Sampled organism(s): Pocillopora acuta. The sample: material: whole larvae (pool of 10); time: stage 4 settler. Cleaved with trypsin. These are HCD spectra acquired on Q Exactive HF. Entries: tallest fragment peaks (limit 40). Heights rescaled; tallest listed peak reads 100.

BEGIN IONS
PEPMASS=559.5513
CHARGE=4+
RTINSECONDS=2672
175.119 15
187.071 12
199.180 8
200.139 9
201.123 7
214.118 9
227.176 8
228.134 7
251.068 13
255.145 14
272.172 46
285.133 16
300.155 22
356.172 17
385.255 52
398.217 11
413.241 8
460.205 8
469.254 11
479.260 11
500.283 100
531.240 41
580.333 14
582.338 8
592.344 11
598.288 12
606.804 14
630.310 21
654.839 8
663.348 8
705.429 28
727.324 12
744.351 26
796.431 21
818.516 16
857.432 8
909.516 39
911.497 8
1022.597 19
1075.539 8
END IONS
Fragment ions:
m/z 175.119: y1
m/z 199.180: internal IL-CO
m/z 200.139: internal NL-CO
m/z 201.123: internal TV
m/z 214.118: internal VN
m/z 227.176: internal IL
m/z 228.134: internal NL
m/z 255.145: y2-NH3
m/z 272.172: y2
m/z 285.133: internal FH
m/z 300.155: internal EAV
m/z 356.172: internal AFH
m/z 385.255: y3
m/z 398.217: internal FHI
m/z 460.205: b4
m/z 469.254: internal LAFH
m/z 500.283: y4
m/z 531.240: b5
m/z 598.288: b11-NH3 2+
m/z 606.804: b11 2+
m/z 630.310: b6
m/z 654.839: b12-NH3 2+
m/z 663.348: b12 2+
m/z 727.324: b7-NH3
m/z 744.351: b7
m/z 857.432: b8
m/z 1075.539: b10
Proposed peptide: KSDEAVNLAFHILN[-17.0265]TVDIPR [60%]